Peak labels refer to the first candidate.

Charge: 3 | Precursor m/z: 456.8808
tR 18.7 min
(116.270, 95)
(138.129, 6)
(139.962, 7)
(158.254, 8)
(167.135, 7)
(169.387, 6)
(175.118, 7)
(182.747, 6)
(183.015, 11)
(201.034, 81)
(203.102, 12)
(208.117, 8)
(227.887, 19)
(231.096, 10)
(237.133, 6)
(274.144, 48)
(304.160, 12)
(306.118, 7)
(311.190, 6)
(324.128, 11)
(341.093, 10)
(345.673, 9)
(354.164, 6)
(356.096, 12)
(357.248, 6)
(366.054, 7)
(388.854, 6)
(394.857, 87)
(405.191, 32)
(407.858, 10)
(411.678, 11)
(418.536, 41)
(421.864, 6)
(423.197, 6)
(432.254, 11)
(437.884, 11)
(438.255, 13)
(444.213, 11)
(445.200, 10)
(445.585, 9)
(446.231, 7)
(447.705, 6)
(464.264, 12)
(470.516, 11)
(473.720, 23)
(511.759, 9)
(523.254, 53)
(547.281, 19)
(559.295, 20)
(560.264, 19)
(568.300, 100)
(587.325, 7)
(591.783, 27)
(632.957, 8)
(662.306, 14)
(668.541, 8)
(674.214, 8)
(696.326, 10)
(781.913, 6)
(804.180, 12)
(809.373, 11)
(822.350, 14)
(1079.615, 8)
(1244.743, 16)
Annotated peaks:
175.118 y1
304.160 y2
432.254 y3
547.281 y4
274.144 y4^2
662.306 y5
809.373 y6
405.191 y6^2
473.720 y7^2
523.254 y8^2
591.783 y9^2
394.857 y9^3
418.536 y10^3
324.128 b3
423.197 b4
354.164 b6^2
822.350 b7
411.678 b7^2
208.117 y3-17^2
306.118 b3-18
Proposed sequence: N[Deamidated]AHVHFDDKER
Est. probability: 98%
Theoretical neutral mass: 1367.6218 Da
Explained intensity: 40%
Bonds covered: 10 of 10
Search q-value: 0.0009
Neutral mass: 1367.621 Da
Order not shown by the fragments: none

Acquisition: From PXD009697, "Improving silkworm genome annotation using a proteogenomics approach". Species of origin: Bombyx mori. Proteogenomic reannotation of the silkworm genome using about 9.8 million mass spectra pooled from earlier proteomics analyses of many silkworm tissues (silk glands, gonads, head, brain, endocrine glands, hemolymph, fat body, embryo) of domestic silkworm and posterior silk gland of wild silkworm. Spectra were searched to find new genes, splice variants and corrected gene models. Digest: trypsin. Instrument = LTQ Orbitrap.